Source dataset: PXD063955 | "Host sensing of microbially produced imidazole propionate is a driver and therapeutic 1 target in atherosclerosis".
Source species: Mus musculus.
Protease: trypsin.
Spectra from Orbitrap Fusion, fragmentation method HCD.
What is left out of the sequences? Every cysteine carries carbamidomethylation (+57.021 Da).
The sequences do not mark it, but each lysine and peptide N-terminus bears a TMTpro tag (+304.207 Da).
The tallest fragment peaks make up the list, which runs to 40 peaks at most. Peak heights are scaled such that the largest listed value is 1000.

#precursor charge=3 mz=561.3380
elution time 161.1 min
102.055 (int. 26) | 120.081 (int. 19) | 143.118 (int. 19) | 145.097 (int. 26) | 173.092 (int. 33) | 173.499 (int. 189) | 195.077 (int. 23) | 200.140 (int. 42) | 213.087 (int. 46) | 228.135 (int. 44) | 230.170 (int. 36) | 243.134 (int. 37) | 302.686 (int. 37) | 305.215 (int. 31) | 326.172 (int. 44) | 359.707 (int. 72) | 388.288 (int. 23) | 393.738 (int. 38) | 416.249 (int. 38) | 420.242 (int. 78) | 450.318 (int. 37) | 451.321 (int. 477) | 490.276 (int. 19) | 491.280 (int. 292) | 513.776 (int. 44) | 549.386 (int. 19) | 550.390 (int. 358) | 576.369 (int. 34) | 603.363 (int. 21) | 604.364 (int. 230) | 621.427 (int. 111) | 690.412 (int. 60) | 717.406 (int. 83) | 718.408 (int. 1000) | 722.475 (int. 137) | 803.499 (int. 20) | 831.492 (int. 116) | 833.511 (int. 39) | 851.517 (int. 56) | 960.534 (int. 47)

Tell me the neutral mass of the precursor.
1680.992 Da, calculated as (m/z − 1.00728) × 3.

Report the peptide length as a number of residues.
Its length is 10 residues.

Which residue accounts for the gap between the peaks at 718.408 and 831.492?
With a residue mass of 113.084, leucine or isoleucine (L/I) matches the gap of 113.084.

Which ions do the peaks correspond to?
{"y1": 451.32, "y2": 550.39, "y3": 621.43, "y4": 722.48, "y5": 851.52, "b1": 420.24, "b2": 491.28, "b3": 604.36, "b4": 718.41, "b5": 831.49, "b6": 960.53, "y5-H2O": 833.51, "a3": 576.37, "a4": 690.41, "a5": 803.50, "int. TA-CO": 145.10, "int. TA": 173.09, "int. LN-CO": 200.14, "int. LN": 228.14, "int. IE": 243.13, "immonium E": 102.06, "cleaved tag": 305.22}

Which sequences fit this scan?
  DALNIETAVK, 99%

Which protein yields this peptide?
Annexin A2 (Anxa2, P07356), residues 38 to 47.